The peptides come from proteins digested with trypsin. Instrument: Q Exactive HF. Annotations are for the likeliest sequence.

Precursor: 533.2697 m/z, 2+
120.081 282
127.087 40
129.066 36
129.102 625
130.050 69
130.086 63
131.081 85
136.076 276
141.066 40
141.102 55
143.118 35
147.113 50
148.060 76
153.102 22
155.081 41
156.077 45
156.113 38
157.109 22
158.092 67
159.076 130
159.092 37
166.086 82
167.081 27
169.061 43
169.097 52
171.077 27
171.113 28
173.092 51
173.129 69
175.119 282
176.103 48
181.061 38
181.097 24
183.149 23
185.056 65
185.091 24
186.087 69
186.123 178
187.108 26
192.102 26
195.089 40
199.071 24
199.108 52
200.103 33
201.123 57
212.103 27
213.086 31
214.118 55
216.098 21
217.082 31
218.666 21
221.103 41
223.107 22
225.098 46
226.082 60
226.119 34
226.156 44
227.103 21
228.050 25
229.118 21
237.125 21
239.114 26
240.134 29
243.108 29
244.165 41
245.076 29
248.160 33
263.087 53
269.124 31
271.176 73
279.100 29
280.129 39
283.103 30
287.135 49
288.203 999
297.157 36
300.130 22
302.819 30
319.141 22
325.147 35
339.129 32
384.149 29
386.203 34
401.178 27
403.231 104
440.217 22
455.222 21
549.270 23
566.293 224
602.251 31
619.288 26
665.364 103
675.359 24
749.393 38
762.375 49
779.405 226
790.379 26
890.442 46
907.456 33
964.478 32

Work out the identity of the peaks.
a2 (131.081); imm(Y) (136.076); b2-H2O (141.066); y1-H2O (157.109); y1-NH3 (158.092); b2 (159.076); y1 (175.119); internal GQ (186.087); internal NV-CO (186.123); internal DI-CO (201.123); internal NV (214.118); internal DI (229.118); internal QN (243.108); b3-H2O (269.124); y2-NH3 (271.176); b3 (287.135); y2 (288.203); internal GQN (300.130); b4-NH3 (384.149); y3-NH3 (386.203); b4 (401.178); y3 (403.231); y4-NH3 (549.270); y4 (566.293); y5 (665.364); y6-NH3 (762.375); y6 (779.405); y7-NH3 (890.442); y7 (907.456); y8 (964.478)

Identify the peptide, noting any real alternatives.
TGQNVYDIR (99%)